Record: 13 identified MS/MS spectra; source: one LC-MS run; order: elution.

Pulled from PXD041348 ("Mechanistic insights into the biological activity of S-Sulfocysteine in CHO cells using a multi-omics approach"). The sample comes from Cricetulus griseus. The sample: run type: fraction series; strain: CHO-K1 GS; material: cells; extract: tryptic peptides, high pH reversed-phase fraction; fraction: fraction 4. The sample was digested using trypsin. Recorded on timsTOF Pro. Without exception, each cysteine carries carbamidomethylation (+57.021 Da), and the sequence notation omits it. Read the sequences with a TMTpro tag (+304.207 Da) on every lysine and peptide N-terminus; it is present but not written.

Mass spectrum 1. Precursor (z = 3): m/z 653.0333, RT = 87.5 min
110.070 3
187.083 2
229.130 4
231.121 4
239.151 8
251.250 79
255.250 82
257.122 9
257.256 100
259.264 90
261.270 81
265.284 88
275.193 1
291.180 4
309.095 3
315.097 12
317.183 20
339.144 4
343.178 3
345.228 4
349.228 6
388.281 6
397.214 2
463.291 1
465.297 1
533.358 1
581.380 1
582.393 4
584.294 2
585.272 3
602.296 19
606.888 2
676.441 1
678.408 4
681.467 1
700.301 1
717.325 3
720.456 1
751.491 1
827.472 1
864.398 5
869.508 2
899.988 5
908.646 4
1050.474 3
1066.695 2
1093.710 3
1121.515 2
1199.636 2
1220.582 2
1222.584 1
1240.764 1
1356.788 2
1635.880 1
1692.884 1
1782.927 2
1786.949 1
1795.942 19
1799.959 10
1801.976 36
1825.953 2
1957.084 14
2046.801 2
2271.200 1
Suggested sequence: KVAWFDQQNGR (fairly high)
Theoretical neutral mass: 1956.0827 Da | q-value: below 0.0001 | Protein match: H1.10 linker histone (LOC113836998, A0A8C2M9P6)
Peaks accounted for:
m/z 585.272: y5-NH3
m/z 602.296: y5
m/z 678.408: b6++
m/z 700.301: y6-NH3
m/z 717.325: y6
m/z 864.398: y7
m/z 1050.474: y8
m/z 1093.710: b4
m/z 1121.515: y9
m/z 1220.582: y10
m/z 1240.764: b5
m/z 1957.084: parent

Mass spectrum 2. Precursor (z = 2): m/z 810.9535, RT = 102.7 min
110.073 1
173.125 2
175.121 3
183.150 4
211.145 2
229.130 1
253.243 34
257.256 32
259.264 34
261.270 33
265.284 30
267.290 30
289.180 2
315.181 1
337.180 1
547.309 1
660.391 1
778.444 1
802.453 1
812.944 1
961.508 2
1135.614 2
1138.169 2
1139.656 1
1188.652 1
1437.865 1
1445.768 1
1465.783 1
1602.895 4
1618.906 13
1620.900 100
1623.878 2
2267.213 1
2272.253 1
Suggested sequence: QNISLSAPIMSR (fairly high)
Theoretical neutral mass: 1619.8990 Da | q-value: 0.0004
Peaks accounted for:
m/z 175.121: y1
m/z 547.309: b2
m/z 660.391: b3
m/z 802.453: parent-NH3++
m/z 961.508: y9
m/z 1188.652: y11
m/z 1620.900: parent

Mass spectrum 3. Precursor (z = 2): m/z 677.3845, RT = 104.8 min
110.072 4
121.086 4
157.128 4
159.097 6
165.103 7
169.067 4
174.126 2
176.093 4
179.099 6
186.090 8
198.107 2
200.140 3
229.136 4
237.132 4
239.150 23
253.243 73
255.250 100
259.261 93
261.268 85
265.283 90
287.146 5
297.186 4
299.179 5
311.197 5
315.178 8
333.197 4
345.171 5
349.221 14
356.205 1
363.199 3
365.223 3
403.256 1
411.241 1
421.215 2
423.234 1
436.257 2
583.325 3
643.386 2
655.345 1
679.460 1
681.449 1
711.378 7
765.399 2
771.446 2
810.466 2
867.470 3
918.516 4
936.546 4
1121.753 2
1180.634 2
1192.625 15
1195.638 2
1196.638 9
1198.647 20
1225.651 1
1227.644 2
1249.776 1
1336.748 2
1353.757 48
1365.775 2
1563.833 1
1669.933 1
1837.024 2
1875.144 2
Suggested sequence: MFQVGQALR (fairly high)
Theoretical neutral mass: 1352.7559 Da | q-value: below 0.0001
Peaks accounted for:
m/z 436.257: b1
m/z 583.325: b2
m/z 643.386: y6
m/z 711.378: b3
m/z 771.446: y7
m/z 810.466: b4
m/z 867.470: b5
m/z 918.516: y8
m/z 1353.757: parent

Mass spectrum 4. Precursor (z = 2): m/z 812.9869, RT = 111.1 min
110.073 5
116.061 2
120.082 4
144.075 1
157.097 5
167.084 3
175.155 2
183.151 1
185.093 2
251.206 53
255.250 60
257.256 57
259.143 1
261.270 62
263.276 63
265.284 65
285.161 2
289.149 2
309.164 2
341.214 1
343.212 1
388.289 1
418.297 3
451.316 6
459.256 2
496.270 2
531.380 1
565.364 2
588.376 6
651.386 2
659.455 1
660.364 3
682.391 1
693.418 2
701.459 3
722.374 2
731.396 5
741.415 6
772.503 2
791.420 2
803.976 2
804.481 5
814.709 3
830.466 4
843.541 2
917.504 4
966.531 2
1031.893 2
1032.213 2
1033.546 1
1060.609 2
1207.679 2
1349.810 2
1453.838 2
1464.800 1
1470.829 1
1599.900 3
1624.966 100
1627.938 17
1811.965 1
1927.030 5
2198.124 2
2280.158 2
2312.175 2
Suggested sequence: ILQCLQNK (fairly high)
Theoretical neutral mass: 1623.9627 Da | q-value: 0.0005
Peaks accounted for:
m/z 418.297: b1
m/z 451.316: y1
m/z 531.380: b2
m/z 565.364: y2
m/z 693.418: y3
m/z 803.976: parent-H2O++
m/z 966.531: y5
m/z 1060.609: b6
m/z 1207.679: y7
m/z 1624.966: parent

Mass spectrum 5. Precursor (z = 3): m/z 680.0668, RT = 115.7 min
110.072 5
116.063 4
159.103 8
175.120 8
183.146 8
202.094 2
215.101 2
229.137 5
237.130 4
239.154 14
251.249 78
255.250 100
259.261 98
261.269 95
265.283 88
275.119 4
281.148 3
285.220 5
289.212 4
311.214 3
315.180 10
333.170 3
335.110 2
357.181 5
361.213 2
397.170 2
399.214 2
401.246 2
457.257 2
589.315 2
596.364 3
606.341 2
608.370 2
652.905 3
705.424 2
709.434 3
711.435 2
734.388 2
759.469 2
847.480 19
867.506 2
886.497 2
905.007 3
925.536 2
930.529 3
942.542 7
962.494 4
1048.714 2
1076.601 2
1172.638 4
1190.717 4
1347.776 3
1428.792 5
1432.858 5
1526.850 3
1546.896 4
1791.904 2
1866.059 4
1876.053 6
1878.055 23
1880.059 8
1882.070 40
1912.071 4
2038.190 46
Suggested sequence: EKPIDLQNFGLR (fairly high)
Theoretical neutral mass: 2037.1868 Da | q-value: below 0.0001
Peaks accounted for:
m/z 175.120: y1
m/z 589.315: y5-NH3
m/z 596.364: b5++
m/z 606.341: y5
m/z 652.905: b6++
m/z 734.388: y6
m/z 847.480: y7
m/z 867.506: b10-NH3++
m/z 962.494: y8
m/z 1172.638: y10
m/z 1432.858: b7
m/z 1546.896: b8
m/z 2038.190: parent

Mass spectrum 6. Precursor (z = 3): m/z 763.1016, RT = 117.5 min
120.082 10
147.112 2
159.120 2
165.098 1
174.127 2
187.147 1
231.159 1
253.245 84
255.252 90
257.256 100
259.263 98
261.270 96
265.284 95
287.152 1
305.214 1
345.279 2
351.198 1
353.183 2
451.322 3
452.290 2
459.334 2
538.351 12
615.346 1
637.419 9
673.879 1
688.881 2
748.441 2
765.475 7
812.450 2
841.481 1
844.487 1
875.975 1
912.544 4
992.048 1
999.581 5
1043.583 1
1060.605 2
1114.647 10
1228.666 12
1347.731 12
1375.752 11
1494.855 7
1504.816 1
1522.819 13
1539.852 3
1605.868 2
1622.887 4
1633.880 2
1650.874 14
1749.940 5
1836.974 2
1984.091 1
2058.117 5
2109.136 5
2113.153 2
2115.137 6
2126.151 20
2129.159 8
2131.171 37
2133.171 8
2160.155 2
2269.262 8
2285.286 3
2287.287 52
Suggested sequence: FKDDNFFQVSK (fairly high)
Theoretical neutral mass: 2286.2830 Da | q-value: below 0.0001 | Protein match: Riboflavin kinase (Rfk, A0A8C2LZT1)
Peaks accounted for:
m/z 120.082: imm F
m/z 305.214: whole tag
m/z 451.322: y1
m/z 538.351: y2
m/z 637.419: y3
m/z 748.441: y4-NH3
m/z 765.475: y4
m/z 912.544: y5
m/z 1114.647: b4
m/z 1228.666: b5
m/z 1375.752: b6
m/z 1504.816: b7-H2O
m/z 1522.819: b7
m/z 1622.887: a8
m/z 1650.874: b8
m/z 1749.940: b9
m/z 1836.974: b10
m/z 2287.287: parent

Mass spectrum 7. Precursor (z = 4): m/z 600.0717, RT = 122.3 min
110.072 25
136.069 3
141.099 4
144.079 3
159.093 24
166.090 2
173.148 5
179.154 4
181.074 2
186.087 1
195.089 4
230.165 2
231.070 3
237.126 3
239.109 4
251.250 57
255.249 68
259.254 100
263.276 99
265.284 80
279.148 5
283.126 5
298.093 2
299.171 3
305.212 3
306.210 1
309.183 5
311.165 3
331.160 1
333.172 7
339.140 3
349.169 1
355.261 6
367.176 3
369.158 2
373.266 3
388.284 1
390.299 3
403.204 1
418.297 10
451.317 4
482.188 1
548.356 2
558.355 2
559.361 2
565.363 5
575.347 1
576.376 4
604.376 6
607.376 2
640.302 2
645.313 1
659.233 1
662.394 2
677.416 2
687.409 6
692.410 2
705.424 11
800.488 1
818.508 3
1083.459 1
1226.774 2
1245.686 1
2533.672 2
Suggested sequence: LWTLLQTHCCSQNK (fairly high)
Theoretical neutral mass: 2396.2590 Da | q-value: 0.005
Peaks accounted for:
m/z 110.072: imm H
m/z 159.093: imm W
m/z 305.212: whole tag
m/z 390.299: a1
m/z 418.297: b1
m/z 451.317: y1
m/z 565.363: y2
m/z 576.376: a2
m/z 604.376: b2
m/z 687.409: b3-H2O
m/z 705.424: b3
m/z 818.508: b4

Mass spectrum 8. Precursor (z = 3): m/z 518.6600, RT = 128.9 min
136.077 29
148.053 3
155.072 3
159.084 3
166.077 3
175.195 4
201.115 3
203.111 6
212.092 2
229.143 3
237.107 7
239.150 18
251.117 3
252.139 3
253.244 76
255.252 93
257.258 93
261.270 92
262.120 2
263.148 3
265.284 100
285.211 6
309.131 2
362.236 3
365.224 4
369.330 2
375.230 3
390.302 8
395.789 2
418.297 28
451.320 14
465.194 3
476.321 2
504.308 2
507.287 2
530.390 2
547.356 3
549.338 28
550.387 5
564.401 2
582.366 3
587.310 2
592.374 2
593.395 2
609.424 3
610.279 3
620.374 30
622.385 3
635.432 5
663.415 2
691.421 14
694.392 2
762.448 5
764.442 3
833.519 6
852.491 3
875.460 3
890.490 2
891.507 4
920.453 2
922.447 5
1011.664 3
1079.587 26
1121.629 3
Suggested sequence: LMAAAELVK (high)
Theoretical neutral mass: 1552.9508 Da | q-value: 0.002
Peaks accounted for:
m/z 390.302: a1
m/z 418.297: b1
m/z 451.320: y1
m/z 549.338: b2
m/z 550.387: y2
m/z 592.374: a3
m/z 620.374: b3
m/z 762.448: b5

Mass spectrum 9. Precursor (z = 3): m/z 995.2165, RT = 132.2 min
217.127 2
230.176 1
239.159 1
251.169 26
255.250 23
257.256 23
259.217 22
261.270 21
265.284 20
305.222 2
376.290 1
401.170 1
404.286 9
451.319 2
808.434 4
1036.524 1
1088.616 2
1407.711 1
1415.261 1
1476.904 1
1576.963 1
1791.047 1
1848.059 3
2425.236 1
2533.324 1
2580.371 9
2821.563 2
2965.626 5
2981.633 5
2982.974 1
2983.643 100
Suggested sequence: VPFCPMVGSEVYSTEIKK (fairly high)
Theoretical neutral mass: 2982.6380 Da | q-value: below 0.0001 | Protein match: RuvB-like helicase (Ruvbl1, G3HIC5)
Peaks accounted for:
m/z 376.290: a1
m/z 404.286: b1
m/z 451.319: y1
m/z 808.434: b4
m/z 1036.524: b6
m/z 1088.616: y14++
m/z 1476.904: y7
m/z 2533.324: b17
m/z 2580.371: y17
m/z 2983.643: parent

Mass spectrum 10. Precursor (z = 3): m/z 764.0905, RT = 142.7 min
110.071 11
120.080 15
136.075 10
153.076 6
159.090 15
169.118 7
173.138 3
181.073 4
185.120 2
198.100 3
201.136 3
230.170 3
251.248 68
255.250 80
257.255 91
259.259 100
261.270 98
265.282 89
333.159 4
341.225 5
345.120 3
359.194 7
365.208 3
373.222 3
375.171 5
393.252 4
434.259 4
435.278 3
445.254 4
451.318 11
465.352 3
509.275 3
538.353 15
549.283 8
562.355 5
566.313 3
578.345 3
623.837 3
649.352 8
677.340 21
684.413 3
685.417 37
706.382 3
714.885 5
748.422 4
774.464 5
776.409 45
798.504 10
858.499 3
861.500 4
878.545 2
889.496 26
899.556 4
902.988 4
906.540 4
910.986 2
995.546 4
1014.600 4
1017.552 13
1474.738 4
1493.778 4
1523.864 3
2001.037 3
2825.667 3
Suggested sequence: EDQVIQLM(ox)NTIFSK (high)
Theoretical neutral mass: 2289.2536 Da | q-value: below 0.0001
Peaks accounted for:
m/z 120.080: imm F
m/z 375.171: internal LM(ox)N
m/z 434.259: b1
m/z 451.318: y1
m/z 538.353: y2
m/z 549.283: b2
m/z 649.352: a3
m/z 677.340: b3
m/z 685.417: y3
m/z 776.409: b4
m/z 798.504: y4
m/z 861.500: a5
m/z 889.496: b5
m/z 899.556: y5
m/z 1017.552: b6
m/z 1474.738: b10-H2O

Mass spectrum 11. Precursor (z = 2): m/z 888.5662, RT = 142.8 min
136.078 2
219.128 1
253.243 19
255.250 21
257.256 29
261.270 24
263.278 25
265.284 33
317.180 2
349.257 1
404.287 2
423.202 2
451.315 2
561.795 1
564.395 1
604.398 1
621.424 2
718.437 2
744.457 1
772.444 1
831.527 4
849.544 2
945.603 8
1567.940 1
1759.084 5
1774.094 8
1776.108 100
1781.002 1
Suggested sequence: VSLNLPNIGIK (fairly high)
Theoretical neutral mass: 1775.1166 Da | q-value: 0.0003
Peaks accounted for:
m/z 404.287: b1
m/z 451.315: y1
m/z 564.395: y2
m/z 604.398: b3
m/z 621.424: y3
m/z 718.437: b4
m/z 831.527: b5
m/z 945.603: y6

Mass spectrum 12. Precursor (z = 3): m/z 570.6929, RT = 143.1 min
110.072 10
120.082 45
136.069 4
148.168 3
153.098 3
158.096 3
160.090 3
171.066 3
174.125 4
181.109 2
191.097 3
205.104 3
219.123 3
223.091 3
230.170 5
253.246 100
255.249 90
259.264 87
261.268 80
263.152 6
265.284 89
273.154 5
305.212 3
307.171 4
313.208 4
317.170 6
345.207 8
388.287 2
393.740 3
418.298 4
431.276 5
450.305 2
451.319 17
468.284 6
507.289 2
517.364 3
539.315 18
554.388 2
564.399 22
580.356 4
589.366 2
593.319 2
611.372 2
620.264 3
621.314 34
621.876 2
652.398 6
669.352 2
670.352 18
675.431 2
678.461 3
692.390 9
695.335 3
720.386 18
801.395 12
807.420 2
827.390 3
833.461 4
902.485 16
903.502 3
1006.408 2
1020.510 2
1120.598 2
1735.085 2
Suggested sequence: DSNVLSIIIK (fairly high)
Theoretical neutral mass: 1709.0584 Da | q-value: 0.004
Peaks accounted for:
m/z 305.212: whole tag
m/z 451.319: y1
m/z 564.399: y2
m/z 593.319: a3
m/z 621.314: b3
m/z 692.390: a4
m/z 720.386: b4
m/z 833.461: b5
m/z 902.485: b6-H2O

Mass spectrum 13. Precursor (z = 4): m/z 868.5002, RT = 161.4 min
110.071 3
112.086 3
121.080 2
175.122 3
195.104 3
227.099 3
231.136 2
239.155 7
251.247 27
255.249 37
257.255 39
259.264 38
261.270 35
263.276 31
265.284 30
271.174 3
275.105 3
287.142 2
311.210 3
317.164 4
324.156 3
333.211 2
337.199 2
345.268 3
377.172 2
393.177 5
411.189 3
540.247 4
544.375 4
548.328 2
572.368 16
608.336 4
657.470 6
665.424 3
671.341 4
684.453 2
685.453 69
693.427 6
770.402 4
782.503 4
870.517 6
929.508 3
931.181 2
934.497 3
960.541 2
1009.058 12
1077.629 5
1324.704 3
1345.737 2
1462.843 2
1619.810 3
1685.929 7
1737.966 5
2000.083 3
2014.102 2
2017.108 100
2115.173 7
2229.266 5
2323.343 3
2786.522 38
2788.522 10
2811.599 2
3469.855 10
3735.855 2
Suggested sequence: GPILPPESFLVPYKPNQDQILNNLR (fairly high)
Theoretical neutral mass: 3469.9583 Da | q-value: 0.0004
Peaks accounted for:
m/z 112.086: imm R-NH3
m/z 175.122: y1
m/z 271.174: y2-NH3
m/z 324.156: internal PPE
m/z 411.189: internal PPES
m/z 544.375: a3
m/z 572.368: b3
m/z 671.341: internal PPESFL
m/z 685.453: b4
m/z 693.427: internal PYK
m/z 782.503: b5
m/z 870.517: y7
m/z 929.508: y21+++
m/z 960.541: y13++
m/z 1009.058: y14++
m/z 1077.629: b8-H2O
m/z 1324.704: y11
m/z 2000.083: y14-NH3
m/z 2017.108: y14
m/z 2229.266: y16
m/z 2786.522: y21